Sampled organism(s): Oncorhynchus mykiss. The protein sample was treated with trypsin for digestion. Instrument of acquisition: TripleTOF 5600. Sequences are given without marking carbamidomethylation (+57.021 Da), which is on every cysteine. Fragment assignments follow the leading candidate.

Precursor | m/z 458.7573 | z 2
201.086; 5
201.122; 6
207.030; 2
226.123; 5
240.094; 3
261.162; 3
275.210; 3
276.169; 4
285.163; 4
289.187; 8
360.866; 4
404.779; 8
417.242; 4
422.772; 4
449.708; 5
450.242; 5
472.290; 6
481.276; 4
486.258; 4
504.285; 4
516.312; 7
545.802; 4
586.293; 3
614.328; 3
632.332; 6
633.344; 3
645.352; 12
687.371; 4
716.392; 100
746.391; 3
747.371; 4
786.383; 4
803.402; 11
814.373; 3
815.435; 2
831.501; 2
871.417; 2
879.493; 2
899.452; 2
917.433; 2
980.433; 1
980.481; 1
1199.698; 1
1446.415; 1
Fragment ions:
  289.187 y3
  417.242 y4
  516.312 y5
  645.352 y6
  716.392 y7
  201.122 b2
  450.242 precursor-NH3^2+
  201.086 int. AE
Likeliest peptide: TVAEVQAAK, probability 0.99
Mods: none
Calculated mass: 915.5025 Da
Error: -2.7 ppm
Cleavages seen: 5 of 8
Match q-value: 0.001
Taxon: Oncorhynchus mykiss
Order taken from the database: T1-V2, A7-K9